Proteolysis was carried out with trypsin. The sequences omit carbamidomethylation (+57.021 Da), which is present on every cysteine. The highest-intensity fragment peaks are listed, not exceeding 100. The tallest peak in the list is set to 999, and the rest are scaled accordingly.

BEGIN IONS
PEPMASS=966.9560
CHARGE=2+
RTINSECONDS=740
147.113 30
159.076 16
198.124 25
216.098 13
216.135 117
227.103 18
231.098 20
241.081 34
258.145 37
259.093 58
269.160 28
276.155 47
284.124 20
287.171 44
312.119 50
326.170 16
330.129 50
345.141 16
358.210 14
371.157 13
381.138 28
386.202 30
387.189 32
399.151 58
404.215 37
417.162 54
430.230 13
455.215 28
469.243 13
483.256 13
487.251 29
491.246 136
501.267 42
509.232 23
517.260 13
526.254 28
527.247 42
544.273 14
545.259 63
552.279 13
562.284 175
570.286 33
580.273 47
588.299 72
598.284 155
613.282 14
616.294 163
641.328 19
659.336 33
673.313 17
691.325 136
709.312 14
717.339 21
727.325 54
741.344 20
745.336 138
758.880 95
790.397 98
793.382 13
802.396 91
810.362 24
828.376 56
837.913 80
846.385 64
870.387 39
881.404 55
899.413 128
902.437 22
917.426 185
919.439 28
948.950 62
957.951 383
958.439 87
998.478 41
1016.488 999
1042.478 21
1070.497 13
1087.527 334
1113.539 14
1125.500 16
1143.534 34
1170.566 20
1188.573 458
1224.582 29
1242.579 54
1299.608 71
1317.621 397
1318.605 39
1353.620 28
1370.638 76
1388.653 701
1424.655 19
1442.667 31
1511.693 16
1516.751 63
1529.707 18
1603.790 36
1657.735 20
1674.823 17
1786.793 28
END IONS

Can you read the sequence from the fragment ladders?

Precursor record: m/z 966.9560 | charge 2+ | neutral mass 1931.897 Da.

With water plus a proton (19.018) as the starting point, the y ladder from the C-terminus reads:
y1 147.113: +128.095 = K
y2 276.155: +129.042 = E
y3 404.215: +128.060 = Q
y4 491.246: +87.031 = S
y5 562.284: +71.038 = A
y6 691.325: +129.041 = E
y7 790.397: +99.072 = V
y8 919.439: +129.042 = E
y9 1016.488: +97.049 = P
y10 1087.527: +71.039 = A
y11 1188.573: +101.046 = T
y12 1317.621: +129.048 = E
y13 1388.653: +71.032 = A
y14 1516.751: +128.098 = K
y15 1603.790: +87.039 = S
y16 1674.823: +71.033 = A
Final y -> MH+: 258.08 = perhaps E + E

b fragments, read from the N-terminus, starting with one proton (1.007):
b2 259.093: +258.086 = perhaps E + E
b3 330.129: +71.036 = A
b4 417.162: +87.033 = S
b5 545.259: +128.097 = K
b6 616.294: +71.035 = A
b7 745.336: +129.042 = E
b8 846.385: +101.049 = T
b9 917.426: +71.041 = A
b? 1242.579: +325.153 = a stretch that the mass alone does not identify
b? 1442.667: +200.088 = possibly A + E (order not shown)
b? 1529.707: +87.040 = S
b? 1786.793: +257.086 = possibly C(+57.02) + P, or E + Q (order not shown)
From the end of the b ladder to the whole peptide (MH+, less water): 128.10 = K

These singly charged ions give only part of the sequence: [gap 258.086]ASKAETAPEVEASQEK.

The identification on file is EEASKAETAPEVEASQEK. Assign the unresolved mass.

The gap of 258.086 is EE, calculated 258.085.
Calculated mass 1931.896 Da; observed 1931.897 Da.

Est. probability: 0.99
Peak identities: 147.11 [y1] | 276.16 [y2] | 404.22 [y3] | 491.25 [y4] | 562.28 [y5] | 691.33 [y6] | 790.40 [y7] | 919.44 [y8] | 1016.49 [y9] | 1087.53 [y10] | 544.27 [y10²⁺] | 1188.57 [y11] | 1317.62 [y12] | 1388.65 [y13] | 1516.75 [y14] | 758.88 [y14²⁺] | 1603.79 [y15] | 802.40 [y15²⁺] | 1674.82 [y16] | 837.91 [y16²⁺] | 902.44 [y17²⁺] | 259.09 [b2] | 330.13 [b3] | 417.16 [b4] | 545.26 [b5] | 616.29 [b6] | 745.34 [b7] | 846.39 [b8] | 917.43 [b9] | 1242.58 [b12] | 1442.67 [b14] | 1529.71 [b15] | 1786.79 [b17] | 258.15 [y2-H2O] | 386.20 [y3-H2O] | 387.19 [y3-NH3] | 673.31 [y6-H2O] | 998.48 [y9-H2O] | 1070.50 [y10-NH3] | 1170.57 [y11-H2O] | 1299.61 [y12-H2O] | 1370.64 [y13-H2O] | 793.38 [y15-H2O²⁺] | 241.08 [b2-H2O] | 312.12 [b3-H2O] | 399.15 [b4-H2O] | 527.25 [b5-H2O] | 598.28 [b6-H2O] | 727.33 [b7-H2O] | 828.38 [b8-H2O] | 899.41 [b9-H2O] | 1125.50 [b11-H2O] | 1224.58 [b12-H2O] | 613.28 [b12-NH3²⁺] | 1353.62 [b13-H2O] | 1424.66 [b14-H2O] | 1511.69 [b15-H2O] | 231.10 [a2] | 517.26 [a5] | 588.30 [a6] | 717.34 [a7] | 957.95 [prec-H2O²⁺] | 958.44 [prec-NH3²⁺] | 159.08 [internal AS] | 198.12 [internal SK-H2O] | 216.10 [internal SQ] | 216.14 [internal SK] | 227.10 [internal PE] | 269.16 [internal ASK-H2O] | 287.17 [internal ASK] | 326.17 [internal PEV] | 345.14 [internal SQE] | 358.21 [internal ASKA] | 430.23 [internal KAET] | 455.22 [internal PEVE] | 526.25 [internal PEVEA]